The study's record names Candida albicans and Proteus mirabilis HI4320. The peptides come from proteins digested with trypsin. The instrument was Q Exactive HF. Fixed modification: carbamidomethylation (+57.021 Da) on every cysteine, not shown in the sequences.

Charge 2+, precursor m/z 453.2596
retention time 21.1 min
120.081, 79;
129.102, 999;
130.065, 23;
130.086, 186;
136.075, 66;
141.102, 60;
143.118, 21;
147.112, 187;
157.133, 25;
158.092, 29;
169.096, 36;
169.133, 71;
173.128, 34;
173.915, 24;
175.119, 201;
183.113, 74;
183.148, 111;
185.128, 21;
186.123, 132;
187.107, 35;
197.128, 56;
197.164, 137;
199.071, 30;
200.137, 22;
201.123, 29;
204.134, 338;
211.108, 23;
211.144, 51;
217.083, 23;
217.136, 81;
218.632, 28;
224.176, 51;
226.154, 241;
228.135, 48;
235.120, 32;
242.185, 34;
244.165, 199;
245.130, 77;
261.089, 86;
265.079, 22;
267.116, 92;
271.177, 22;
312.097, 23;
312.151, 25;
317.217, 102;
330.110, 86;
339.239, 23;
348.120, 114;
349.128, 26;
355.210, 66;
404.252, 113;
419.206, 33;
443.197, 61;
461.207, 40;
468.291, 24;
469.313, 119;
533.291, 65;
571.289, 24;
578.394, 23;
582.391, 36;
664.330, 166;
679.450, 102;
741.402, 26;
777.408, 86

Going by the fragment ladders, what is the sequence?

Precursor m/z 453.2596, charge 2+, neutral mass 904.505 Da.

y-ion series, C-terminus onward, starting at 19.018 (water plus a proton):
y1 147.112: +128.094 = K
y2 204.134: +57.022 = G
y3 317.217: +113.083 = L/I
y4 404.252: +87.035 = S
y5 533.291: +129.039 = E
y6 664.330: +131.039 = M
y7 777.408: +113.078 = L/I
Remaining mass between the last y ion and MH+: 128.10 = K

The matched peptide reads KLMESIGK and has a calculated mass of 904.505 Da. Caveat: nothing in these steps tells L from I.

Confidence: 0.99
Assigned peaks: {"y1-H2O": 129.102, "y1-NH3": 130.086, "y1": 147.112, "y2-H2O": 186.123, "y2-NH3": 187.107, "y2": 204.134, "b2-H2O": 224.176, "b2": 242.185, "y3": 317.217, "MES-H2O internal": 330.110, "MES internal": 348.120, "y4": 404.252, "LMES internal": 461.207, "y5": 533.291, "b5-H2O": 571.289, "y6": 664.330, "b7-H2O": 741.402, "y7": 777.408}